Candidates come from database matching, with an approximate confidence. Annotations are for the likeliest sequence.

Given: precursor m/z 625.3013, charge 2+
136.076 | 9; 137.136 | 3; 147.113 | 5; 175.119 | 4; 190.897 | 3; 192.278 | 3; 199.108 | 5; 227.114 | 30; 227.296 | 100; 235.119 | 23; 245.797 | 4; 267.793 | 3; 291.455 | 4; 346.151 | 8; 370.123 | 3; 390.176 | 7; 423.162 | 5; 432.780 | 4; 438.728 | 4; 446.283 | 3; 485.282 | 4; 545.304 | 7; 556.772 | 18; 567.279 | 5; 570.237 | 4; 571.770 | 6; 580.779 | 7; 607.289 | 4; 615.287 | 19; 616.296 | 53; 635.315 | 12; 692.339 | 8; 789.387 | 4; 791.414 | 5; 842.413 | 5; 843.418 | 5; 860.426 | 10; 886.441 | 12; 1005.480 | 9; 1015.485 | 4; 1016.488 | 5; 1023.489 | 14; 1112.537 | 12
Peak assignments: 227.11: y2; 390.18: y3; 615.29: y5; 886.44: y8; 1015.49: y9; 1112.54: y10; 556.77: y10^2; 235.12: b2; 635.32: b6; 860.43: b8; 1023.49: b9; 580.78: b10^2; 346.15: b3-H2O; 842.41: b8-H2O; 1005.48: b9-H2O; 571.77: b10-H2O^2; 616.30: p-H2O^2; 136.08: immonium Y; 843.42: b8-H2O+i; 1016.49: y9+i
Call: HPEATVPQYHA (very strong, 99%)
PTMs: none
Chemical formula: C56H80N16O17
Theoretical neutral mass: 1248.5887 Da
Mass error: -0.6 ppm
Bond coverage: 7 of 10
Measured neutral mass: 1248.588 Da
Cleavage: one end was not made by the enzyme
Residues whose order the peaks leave open: A4-V6, P7-Q8

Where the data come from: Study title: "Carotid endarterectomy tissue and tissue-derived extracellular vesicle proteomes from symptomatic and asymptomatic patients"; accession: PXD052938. The origin of the sample is Homo sapiens. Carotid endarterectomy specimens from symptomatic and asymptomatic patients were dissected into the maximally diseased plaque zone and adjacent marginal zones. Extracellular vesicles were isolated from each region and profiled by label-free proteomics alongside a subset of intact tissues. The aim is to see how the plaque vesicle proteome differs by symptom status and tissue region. Enzymatic digestion was performed using trypsin. Tandem mass spectra were obtained on Orbitrap Exploris 480 by means of HCD fragmentation.